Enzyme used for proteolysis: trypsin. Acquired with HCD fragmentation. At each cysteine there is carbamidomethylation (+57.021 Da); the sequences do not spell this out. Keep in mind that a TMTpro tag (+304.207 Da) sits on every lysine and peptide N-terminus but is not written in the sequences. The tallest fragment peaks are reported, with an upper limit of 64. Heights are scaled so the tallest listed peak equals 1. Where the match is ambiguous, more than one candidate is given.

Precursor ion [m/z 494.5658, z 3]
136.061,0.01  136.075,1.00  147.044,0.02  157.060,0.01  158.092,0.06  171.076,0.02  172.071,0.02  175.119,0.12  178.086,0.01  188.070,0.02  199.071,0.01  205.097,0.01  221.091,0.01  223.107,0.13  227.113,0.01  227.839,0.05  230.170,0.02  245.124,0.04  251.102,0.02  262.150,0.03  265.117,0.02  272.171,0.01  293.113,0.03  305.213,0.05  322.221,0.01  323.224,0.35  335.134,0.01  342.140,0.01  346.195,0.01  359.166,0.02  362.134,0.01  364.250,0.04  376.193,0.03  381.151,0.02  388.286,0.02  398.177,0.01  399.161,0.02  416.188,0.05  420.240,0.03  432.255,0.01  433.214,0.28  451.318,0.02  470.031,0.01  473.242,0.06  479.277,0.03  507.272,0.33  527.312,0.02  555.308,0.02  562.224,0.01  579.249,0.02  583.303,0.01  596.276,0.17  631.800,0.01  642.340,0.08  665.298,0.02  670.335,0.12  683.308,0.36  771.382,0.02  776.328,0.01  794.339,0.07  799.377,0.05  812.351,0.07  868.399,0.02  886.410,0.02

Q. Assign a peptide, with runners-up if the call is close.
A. DSYESYGNSR (prob. 99%)

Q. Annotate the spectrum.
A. 175.119: y(1), 262.150: y(2), 376.193: y(3), 433.214: y(4), 596.276: y(5), 683.308: y(6), 812.351: y(7), 420.240: b(1), 507.272: b(2), 670.335: b(3), 799.377: b(4), 886.410: b(5), 158.092: y(1)-NH3, 245.124: y(2)-NH3, 359.166: y(3)-NH3, 416.188: y(4)-NH3, 579.249: y(5)-NH3, 665.298: y(6)-H2O, 794.339: y(7)-H2O, 868.399: b(5)-H2O, 479.277: a(2), 642.340: a(3), 771.382: a(4), 172.071: internal GN, 221.091: internal YG, 223.107: internal SY-CO, 251.102: internal SY, 265.117: internal YE-CO, 293.113: internal YE, 335.134: internal YGN, 136.075: imm Y, 305.213: intact tag

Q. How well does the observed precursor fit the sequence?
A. m/z calculated: 494.5658. Resulting error: +0.1 ppm.